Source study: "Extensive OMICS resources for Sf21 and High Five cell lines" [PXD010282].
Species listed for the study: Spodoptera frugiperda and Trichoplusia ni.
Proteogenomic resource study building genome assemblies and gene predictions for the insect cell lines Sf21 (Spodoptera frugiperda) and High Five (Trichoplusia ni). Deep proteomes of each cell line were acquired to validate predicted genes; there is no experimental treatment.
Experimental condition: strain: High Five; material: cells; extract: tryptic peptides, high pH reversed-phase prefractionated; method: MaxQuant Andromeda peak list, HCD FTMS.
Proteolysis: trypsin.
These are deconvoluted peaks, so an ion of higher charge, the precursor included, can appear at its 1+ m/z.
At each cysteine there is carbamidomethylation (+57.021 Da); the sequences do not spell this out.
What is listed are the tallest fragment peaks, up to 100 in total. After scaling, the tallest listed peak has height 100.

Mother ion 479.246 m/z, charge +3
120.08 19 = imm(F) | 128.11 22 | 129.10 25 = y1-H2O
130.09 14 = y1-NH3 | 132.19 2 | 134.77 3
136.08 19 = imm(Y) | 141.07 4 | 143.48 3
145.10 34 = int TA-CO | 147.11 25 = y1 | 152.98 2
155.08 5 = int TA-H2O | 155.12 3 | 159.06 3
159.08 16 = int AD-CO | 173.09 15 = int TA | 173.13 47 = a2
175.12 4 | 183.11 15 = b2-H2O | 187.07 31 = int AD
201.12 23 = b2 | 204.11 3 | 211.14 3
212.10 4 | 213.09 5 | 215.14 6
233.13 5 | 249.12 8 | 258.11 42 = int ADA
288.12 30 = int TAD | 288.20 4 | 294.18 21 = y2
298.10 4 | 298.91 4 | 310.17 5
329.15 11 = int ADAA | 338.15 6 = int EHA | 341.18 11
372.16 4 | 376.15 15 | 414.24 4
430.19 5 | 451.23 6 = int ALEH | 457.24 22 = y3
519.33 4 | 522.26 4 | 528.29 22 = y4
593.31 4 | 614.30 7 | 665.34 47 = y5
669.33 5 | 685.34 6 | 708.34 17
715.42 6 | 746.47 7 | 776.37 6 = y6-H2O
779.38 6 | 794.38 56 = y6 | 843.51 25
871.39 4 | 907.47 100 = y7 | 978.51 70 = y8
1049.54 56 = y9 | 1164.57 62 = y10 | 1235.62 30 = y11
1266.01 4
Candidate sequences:
1) VTADAALEHAYFK (prob. 0.99)
Modifications: none; Monoisotopic mass: 1434.7143 Da; Share of listed intensity explained: 79%; Bonds covered: 11 of 12; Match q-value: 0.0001; Protein match: cyclin-dependent kinase (LOC113504602, A0A7E5WR15); Location: 831-843; Neutral mass: 1434.716 Da